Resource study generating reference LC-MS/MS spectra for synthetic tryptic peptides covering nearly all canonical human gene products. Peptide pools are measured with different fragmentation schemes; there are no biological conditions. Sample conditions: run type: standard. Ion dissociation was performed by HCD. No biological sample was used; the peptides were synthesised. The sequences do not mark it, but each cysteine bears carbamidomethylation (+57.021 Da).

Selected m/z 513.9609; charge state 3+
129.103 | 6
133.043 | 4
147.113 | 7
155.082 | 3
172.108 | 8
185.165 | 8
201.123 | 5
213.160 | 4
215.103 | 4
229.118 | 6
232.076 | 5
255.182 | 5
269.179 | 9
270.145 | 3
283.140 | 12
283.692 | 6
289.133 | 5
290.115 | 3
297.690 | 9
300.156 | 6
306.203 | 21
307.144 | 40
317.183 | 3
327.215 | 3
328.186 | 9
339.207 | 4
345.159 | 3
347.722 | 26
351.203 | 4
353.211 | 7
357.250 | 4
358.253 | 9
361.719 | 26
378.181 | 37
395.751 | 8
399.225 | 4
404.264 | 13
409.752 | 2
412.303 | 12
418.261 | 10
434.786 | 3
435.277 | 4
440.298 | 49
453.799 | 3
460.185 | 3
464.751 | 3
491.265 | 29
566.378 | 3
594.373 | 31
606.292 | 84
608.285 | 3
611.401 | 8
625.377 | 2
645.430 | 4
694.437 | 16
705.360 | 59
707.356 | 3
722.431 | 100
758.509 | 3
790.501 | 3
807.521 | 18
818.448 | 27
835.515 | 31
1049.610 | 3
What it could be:
1. LRGLPGQLVDIACK (prob. 0.99)
PTMs: only the fixed ones; Error: +0.4 ppm; Matched intensity: 82%; Order not fixed by the main ion series: L1-G3
Fragment matches: y1-H2O+ at 129.103, imm(C(cam)) at 133.043, y1+ at 147.113, internal PG at 155.082, internal LV-CO at 185.165, internal DI-CO at 201.123, internal LV at 213.160, internal VD at 215.103, internal DI at 229.118, internal AC at 232.076, b5++ at 269.179, internal PGQ at 283.140, y2-H2O+ at 289.133, y2-NH3+ at 290.115, b6++ at 297.690, internal DIA at 300.156, y2+ at 307.144, b3+ at 327.215, internal LVD at 328.186, internal IAC at 345.159, b7++ at 361.719, y3+ at 378.181, internal VDIA at 399.225, b8-NH3++ at 409.752, a4+ at 412.303, b8++ at 418.261, b4+ at 440.298, internal DIAC at 460.185, y8-H2O++ at 464.751, y4+ at 491.265, a6+ at 566.378, b6+ at 594.373, y5+ at 606.292, a7+ at 694.437, y6+ at 705.360, b7+ at 722.431, a8+ at 807.521, y7+ at 818.448, b8+ at 835.515, b10+ at 1049.610